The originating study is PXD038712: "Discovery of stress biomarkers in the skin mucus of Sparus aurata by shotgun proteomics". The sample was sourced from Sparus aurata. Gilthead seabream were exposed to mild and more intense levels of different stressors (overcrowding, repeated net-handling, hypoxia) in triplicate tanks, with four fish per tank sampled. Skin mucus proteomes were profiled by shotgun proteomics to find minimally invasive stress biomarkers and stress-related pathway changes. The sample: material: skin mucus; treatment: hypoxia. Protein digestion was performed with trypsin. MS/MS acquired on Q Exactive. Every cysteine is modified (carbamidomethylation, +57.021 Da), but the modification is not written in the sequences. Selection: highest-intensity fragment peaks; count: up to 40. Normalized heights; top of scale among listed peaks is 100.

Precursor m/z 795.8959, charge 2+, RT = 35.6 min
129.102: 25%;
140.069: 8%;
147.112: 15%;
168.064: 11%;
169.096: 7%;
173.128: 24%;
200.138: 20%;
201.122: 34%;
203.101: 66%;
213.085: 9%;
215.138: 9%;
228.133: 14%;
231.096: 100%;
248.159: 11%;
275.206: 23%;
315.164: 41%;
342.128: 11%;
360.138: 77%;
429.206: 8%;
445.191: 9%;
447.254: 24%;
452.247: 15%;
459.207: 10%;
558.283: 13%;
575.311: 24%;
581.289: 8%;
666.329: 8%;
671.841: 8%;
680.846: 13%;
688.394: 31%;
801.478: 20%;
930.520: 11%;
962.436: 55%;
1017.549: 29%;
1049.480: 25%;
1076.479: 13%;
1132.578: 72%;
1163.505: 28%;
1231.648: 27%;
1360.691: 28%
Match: TEEVDSEIIQGDKK 99%
Modifications: none
Intensity explained: 66%
Bond coverage: 11 of 13
Order taken from the database: T1-E2, G11-D12
Fragment matches: b2 = 231.096, b3 = 360.138, y10 = 1132.578, a2 = 203.101, y6 = 688.394, y9 = 1017.549, y12 = 1360.691, y11 = 1231.648, y1-H2O = 129.102, y4 = 447.254, y5 = 575.311, y2 = 275.206, y7 = 801.478, y1 = 147.112, y5-NH3 = 558.283, y12²⁺ = 680.846, b3-H2O = 342.128, y8 = 930.520, b4 = 459.207, b2-H2O = 213.085, internal DSEI = 445.191, internal QGDK = 429.206, y12-H2O²⁺ = 671.841